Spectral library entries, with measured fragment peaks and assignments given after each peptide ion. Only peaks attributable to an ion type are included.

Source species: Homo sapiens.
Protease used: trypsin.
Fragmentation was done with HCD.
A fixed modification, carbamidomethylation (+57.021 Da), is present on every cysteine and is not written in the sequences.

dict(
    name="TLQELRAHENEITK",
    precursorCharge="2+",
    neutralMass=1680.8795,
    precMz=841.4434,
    mz_values=[101.070, 129.102, 147.113, 187.144, 215.138, 230.149, 248.160, 361.244, 472.239, 539.788, 596.806, 604.329, 605.831, 661.328, 717.870, 733.370, 734.385, 741.424, 759.389, 768.393, 812.464, 832.442, 832.937, 870.430, 949.523, 1078.565, 1210.648, 1321.649, 1339.693, 1406.742, 1434.731, 1467.760],
    intensity_values=[0.04, 0.07, 0.09, 0.18, 0.09, 0.05, 0.34, 0.14, 0.04, 0.04, 0.20, 0.08, 0.04, 1.00, 0.37, 0.05, 0.08, 0.06, 0.15, 0.16, 0.07, 0.22, 0.35, 0.04, 0.10, 0.10, 0.04, 0.16, 0.05, 0.06, 0.16, 0.07],
    annotation=["immonium Q", "y1-18", "y1", "a2", "b2", "y2-18", "y2", "y3", "b4", "b9(2+)", "b10(2+)", "y5", "y10(2+)", "b11(2+)", "b12(2+)", "y6", "y12(2+)", "b6", "b13-18(2+)", "b13(2+)", "b7", "parent-18(2+)", "parent-17(2+)", "y7", "b8", "b9", "y10", "b11", "y11", "a12", "b12", "y12"]
)
Reliability: 0.99

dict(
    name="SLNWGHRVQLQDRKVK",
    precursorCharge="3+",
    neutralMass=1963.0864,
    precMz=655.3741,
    mz_values=[110.072, 129.103, 130.087, 147.114, 159.093, 173.130, 201.125, 228.173, 246.184, 273.137, 285.207, 301.132, 315.169, 530.383, 635.389, 723.930, 732.438, 816.971, 882.500, 883.005, 886.546],
    intensity_values=[0.04, 0.23, 0.10, 0.04, 0.10, 1.00, 0.22, 0.02, 0.04, 0.12, 0.02, 0.02, 0.10, 0.19, 0.04, 0.04, 0.13, 0.03, 0.10, 0.13, 0.03],
    annotation=["immonium H", "y1-18", "y1-17", "y1", "immonium W", "a2", "b2", "y2-18", "y2", "internal NW-28", "internal RK", "internal NW", "b3", "y4", "y10(2+)", "y12-17(2+)", "y12(2+)", "y13-17(2+)", "y14(2+)", "y14(2+) 13C", "y7"]
)
Reliability: 0.99

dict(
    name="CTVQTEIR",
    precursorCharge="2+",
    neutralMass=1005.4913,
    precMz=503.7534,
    mz_values=[101.071, 133.043, 173.128, 175.119, 201.122, 228.134, 234.091, 244.075, 262.085, 288.203, 314.674, 343.143, 361.156, 417.245, 494.748, 518.293, 628.341, 629.326, 646.352, 745.421, 828.456, 846.467],
    intensity_values=[0.03, 0.30, 0.08, 0.16, 0.03, 0.03, 0.46, 0.31, 0.33, 0.25, 0.05, 0.14, 0.03, 0.08, 0.07, 0.41, 0.11, 0.19, 0.87, 1.00, 0.06, 0.31],
    annotation=["immonium Q", "a1", "internal TV-28", "y1", "internal TV", "internal VQ", "a2", "b2-18", "b2", "y2", "y5-18(2+)", "b3-18", "b3", "y3", "parent-18(2+)", "y4", "y5-18", "y5-17", "y5", "y6", "y7-18", "y7"]
)
Reliability: 0.99